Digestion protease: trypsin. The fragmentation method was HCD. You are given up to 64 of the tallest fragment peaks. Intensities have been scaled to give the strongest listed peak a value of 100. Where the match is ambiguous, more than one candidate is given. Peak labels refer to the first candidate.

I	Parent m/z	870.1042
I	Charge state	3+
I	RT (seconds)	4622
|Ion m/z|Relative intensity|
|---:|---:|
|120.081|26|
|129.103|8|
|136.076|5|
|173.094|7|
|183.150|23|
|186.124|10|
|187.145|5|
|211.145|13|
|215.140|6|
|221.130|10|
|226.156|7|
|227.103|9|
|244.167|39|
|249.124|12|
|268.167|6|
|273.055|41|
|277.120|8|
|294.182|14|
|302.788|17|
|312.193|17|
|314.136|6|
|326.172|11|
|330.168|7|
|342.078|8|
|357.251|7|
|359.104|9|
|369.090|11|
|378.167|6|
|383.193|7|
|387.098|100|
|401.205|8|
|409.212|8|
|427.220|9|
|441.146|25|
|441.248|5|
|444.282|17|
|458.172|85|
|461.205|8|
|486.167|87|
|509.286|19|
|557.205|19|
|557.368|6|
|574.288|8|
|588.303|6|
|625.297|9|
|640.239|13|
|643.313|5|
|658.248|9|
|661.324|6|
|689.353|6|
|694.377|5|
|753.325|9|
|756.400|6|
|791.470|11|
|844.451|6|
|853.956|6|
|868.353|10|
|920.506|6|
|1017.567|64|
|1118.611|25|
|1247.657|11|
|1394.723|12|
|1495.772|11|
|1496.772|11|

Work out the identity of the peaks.
120.081 (imm F) | 129.103 (y1-H2O) | 173.094 (int. AT) | 183.150 (int. PI-CO) | 187.145 (int. TL-CO) | 211.145 (int. PI) | 215.140 (int. TL) | 221.130 (int. TF-CO) | 226.156 (y2-H2O) | 227.103 (int. PE) | 244.167 (y2) | 249.124 (int. TF) | 277.120 (int. FE) | 294.182 (int. PIT-H2O) | 312.193 (int. PIT) | 314.136 (int. PES) | 326.172 (int. LDP) | 330.168 (int. TLD) | 357.251 (y3) | 378.167 (int. TFE) | 387.098 (b3-NH3) | 401.205 (int. ATLD) | 427.220 (int. TLDP) | 444.282 (y4) | 461.205 (int. PESF) | 486.167 (b4-NH3) | 509.286 (y9++) | 557.205 (b5-NH3) | 557.368 (y5) | 574.288 (int. PESFI) | 588.303 (int. PITFE) | 658.248 (b6-NH3) | 661.324 (int. PESFIS) | 689.353 (y12-NH3++) | 791.470 (y7) | 844.451 (y15-H2O++) | 920.506 (y8) | 1017.567 (y9) | 1118.611 (y10) | 1247.657 (y11) | 1394.723 (y12) | 1495.772 (y13) | 1496.772 (y13 isotope)

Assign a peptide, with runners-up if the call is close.
C[Carbamidomethyl]ENVATLDPITFETPESFISLPK
Posterior probability: 99%

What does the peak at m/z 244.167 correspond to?
The ion at m/z 244.167 is y2, corresponding to the last 2 residues (PK), charge 1+.

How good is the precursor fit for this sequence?
Theory gives m/z 870.0999; the error is then +5.0 ppm.